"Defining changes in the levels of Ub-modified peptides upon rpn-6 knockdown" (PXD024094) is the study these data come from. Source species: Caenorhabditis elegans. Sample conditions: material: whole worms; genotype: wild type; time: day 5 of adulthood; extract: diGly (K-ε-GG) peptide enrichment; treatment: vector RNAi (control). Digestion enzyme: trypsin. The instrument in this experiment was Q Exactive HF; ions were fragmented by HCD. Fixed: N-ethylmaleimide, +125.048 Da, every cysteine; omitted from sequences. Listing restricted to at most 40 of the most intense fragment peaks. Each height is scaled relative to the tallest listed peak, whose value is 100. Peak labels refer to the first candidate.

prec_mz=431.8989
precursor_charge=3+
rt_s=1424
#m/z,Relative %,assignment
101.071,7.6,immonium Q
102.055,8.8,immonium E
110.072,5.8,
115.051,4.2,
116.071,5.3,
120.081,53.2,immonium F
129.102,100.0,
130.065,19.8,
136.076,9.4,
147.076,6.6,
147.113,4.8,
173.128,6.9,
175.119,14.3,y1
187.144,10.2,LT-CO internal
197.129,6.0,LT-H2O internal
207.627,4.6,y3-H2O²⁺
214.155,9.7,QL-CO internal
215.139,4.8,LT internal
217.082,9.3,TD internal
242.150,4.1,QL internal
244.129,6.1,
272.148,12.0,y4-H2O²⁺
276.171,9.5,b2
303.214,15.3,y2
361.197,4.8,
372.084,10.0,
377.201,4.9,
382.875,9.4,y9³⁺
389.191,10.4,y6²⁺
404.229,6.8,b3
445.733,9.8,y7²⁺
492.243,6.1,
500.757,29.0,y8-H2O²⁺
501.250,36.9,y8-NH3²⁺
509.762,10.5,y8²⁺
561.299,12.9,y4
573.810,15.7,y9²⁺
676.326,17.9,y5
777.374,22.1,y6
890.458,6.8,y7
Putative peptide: FKQLTDEEKR (99%)
Modifications: none
Molecular formula: C56H92N16O19
Mass error: +1.9 ppm
Share of listed intensity explained: 65%
Bond coverage: 8 of 9
Protein match: Intermediate filament protein ifb-1 (ifb-1, Q19289)
Organism: Caenorhabditis elegans
Order not fixed by the main ion series: none